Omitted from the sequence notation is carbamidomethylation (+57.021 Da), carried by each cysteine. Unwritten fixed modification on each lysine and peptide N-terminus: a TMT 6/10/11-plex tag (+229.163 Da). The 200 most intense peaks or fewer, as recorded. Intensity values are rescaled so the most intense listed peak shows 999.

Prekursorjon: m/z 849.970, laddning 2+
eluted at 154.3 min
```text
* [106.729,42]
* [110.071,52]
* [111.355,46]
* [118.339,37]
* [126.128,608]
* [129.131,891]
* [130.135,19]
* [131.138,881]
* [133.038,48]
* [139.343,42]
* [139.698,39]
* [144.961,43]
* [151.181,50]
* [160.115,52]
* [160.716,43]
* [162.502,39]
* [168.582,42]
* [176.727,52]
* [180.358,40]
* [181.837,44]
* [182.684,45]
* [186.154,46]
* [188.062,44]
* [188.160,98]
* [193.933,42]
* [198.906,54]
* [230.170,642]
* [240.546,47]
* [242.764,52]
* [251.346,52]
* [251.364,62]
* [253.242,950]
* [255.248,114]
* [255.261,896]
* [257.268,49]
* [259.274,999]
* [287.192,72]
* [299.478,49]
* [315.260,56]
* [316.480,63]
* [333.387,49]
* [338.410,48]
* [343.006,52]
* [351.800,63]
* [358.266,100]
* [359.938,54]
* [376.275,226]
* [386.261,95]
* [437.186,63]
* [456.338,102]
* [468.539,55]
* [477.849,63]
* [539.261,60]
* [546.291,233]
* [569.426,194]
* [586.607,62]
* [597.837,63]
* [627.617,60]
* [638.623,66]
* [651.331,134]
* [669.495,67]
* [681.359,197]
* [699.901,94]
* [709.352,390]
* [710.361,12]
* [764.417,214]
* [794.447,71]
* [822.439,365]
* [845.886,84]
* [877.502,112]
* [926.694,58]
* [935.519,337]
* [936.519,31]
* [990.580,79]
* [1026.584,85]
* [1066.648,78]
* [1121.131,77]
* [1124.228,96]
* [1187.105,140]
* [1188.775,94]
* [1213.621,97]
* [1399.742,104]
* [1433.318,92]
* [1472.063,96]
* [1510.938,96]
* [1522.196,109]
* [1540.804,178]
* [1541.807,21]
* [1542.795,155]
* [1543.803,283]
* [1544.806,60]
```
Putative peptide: GVCYLILCDK
Match confidence: 99%
Modified residues: only the fixed ones; Formula: C70[13C]8H129N15[15N]2O20S2
Fragment ions: 126.13 reporter ion; 129.13 reporter ion; 130.14 reporter ion; 131.14 reporter ion; 230.17 intact tag; 287.19 b1; 358.27 a2; 376.28 y1; 386.26 b2; 437.19 CYL internal; 546.29 b3; 651.33 y3; 681.36 a4; 709.35 b4; 710.36 b4 iso1; 764.42 y4; 794.45 a5; 822.44 b5; 877.50 y5; 935.52 b6; 936.52 b6 iso1; 990.58 y6

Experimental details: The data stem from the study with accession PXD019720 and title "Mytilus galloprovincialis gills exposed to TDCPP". Taxonomy: Mytilus galloprovincialis. Digested with trypsin. Mass spectrometer: LTQ Orbitrap Elite.